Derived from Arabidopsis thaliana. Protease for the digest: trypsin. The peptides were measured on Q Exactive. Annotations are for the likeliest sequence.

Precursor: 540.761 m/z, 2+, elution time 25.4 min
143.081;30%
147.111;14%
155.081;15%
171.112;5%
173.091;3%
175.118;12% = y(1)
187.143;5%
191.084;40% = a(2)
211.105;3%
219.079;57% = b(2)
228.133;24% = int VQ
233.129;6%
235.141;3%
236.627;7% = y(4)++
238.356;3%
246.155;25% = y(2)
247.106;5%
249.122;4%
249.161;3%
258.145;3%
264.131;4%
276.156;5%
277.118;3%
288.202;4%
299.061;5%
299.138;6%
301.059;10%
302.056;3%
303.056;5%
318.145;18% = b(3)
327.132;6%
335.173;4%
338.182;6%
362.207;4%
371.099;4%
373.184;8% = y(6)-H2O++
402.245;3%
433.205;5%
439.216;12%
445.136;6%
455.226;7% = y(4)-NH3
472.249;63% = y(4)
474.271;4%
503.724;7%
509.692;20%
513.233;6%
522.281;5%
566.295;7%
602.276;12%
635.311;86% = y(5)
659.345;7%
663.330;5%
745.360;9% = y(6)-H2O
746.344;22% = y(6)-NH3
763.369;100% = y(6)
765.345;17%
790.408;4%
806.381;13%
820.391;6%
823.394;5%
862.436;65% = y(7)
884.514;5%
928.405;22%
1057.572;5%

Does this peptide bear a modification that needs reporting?
None.

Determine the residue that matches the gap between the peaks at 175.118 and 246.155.
Gap of 71.037 observed, consistent with residue mass 71.037 for alanine (A).

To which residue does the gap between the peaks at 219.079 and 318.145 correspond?
With a residue mass of 99.068, valine (V) matches the gap of 99.066.

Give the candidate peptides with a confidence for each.
SMVQYPEAR (confidence 99%)

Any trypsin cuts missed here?
Missed cleavages: none.